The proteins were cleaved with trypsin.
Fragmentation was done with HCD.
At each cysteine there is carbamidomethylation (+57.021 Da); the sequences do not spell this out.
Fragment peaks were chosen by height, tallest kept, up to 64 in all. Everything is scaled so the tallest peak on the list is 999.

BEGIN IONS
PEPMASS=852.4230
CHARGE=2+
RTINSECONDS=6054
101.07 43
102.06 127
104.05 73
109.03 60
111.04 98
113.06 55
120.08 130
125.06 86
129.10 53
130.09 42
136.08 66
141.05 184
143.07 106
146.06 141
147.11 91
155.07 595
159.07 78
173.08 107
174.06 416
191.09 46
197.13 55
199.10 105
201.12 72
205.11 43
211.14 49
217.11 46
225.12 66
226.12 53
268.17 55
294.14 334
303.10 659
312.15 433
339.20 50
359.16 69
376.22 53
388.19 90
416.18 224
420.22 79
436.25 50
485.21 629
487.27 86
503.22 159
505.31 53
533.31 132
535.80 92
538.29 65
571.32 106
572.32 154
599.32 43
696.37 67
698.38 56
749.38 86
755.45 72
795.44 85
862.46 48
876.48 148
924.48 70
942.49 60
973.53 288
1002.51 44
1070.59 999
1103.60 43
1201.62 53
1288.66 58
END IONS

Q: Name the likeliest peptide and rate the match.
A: [Acetyl]-MEISMPPPQIYVEK
Certainty: 99%

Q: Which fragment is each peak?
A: y1 = 147.11, y4 = 538.29, y7 = 876.48, y8 = 973.53, y8++ = 487.27, y9 = 1070.59, y9++ = 535.80, y10 = 1201.62, y11 = 1288.66, b1 = 174.06, b2 = 303.10, b3 = 416.18, b4 = 503.22, y1-H2O = 129.10, y1-NH3 = 130.09, b4-H2O = 485.21, a1 = 146.06, a3 = 388.19, internal-IS = 201.12, internal-PQ = 226.12, internal-PQI = 339.20, internal-IYV = 376.22, internal-PPPQ = 420.22, internal-PPQI = 436.25, internal-PPPQI = 533.31, internal-PPQIY = 599.32, internal-PPPQIY = 696.37, internal-PPQIYV = 698.38, immonium Q = 101.07, immonium E = 102.06, immonium M = 104.05, immonium Y = 136.08

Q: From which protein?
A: Nucleoside diphosphate kinase homolog 5 (NME5, P56597), residues 1 to 14.

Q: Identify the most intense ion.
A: Peak at m/z 1070.59, assigned y9: the last 9 residues (PPPQIYVEK), charge 1+.

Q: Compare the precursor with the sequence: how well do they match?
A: The calculated m/z equals 852.4228; accordingly, the error equals +0.3 ppm.

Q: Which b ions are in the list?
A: b1, b2, b3 and b4.